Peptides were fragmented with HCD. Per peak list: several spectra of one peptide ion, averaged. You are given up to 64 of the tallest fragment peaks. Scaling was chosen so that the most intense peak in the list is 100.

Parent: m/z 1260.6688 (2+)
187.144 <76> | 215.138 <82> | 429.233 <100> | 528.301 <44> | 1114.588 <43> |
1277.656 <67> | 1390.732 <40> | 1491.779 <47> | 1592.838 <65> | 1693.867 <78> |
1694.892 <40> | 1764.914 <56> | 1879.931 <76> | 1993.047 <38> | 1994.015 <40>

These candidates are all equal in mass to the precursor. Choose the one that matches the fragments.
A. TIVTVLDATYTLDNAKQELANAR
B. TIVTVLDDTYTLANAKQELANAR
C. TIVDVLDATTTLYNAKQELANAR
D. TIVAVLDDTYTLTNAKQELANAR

Option C.

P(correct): 99%
Peak labels: 1114.588 = y10 | 1277.656 = y11 | 1390.732 = y12 | 1491.779 = y13 | 1592.838 = y14 | 1693.867 = y15 | 1764.914 = y16 | 1879.931 = y17 | 1993.047 = y18 | 215.138 = b2 | 429.233 = b4 | 528.301 = b5 | 187.144 = a2 | 1694.892 = y15 isotope